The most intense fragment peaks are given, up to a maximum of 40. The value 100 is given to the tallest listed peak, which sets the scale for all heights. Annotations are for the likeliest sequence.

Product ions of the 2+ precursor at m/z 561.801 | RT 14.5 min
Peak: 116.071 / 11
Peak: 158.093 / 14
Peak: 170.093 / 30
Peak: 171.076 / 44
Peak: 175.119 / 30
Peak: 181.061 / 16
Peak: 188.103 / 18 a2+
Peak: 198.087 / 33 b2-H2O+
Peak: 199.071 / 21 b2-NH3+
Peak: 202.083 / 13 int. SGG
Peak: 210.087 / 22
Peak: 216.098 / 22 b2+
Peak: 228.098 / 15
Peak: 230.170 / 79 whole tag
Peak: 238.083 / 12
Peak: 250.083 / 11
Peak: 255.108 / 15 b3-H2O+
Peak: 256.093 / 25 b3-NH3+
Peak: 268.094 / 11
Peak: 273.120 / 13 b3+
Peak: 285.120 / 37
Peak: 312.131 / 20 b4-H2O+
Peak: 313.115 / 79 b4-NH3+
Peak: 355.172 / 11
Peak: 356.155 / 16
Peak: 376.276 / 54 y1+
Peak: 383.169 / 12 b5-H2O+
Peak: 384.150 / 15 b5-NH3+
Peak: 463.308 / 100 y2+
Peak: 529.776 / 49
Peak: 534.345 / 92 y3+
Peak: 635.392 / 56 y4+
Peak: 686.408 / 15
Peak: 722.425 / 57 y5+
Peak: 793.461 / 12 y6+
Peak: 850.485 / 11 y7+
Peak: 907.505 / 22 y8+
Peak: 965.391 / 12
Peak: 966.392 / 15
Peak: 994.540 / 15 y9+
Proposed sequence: QSGGASTASK(+229.16)
Confidence: confident, 99%
Not ruled out: none close
PTMs: a TMT 6/10/11-plex tag on K10
Molecular formula: C42[13C]4H80N13[15N]O18
Calculated mass: 1121.5880 Da
Cleavages seen: 9 of 9
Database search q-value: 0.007
Taxon: Homo sapiens

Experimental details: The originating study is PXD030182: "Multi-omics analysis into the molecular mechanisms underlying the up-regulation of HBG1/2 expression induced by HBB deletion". Sample source (organism): Homo sapiens. The study asks how homozygous knockout of HBB in the human erythroid progenitor cell line HUDEP2 leads to up-regulation of HBG1/2 (fetal globin). Wild-type and HBB-knockout cells (three biological replicates each) were compared by ATAC-seq, RNA-seq, TMT-labelled proteomics and TiO2-enriched phosphoproteomics. Experimental condition: strain: HUDEP2; material: cells; mixed conditions: wild type and HBB knockout. Protease: trypsin. Precursors were fragmented using HCD; instrument: LTQ Orbitrap.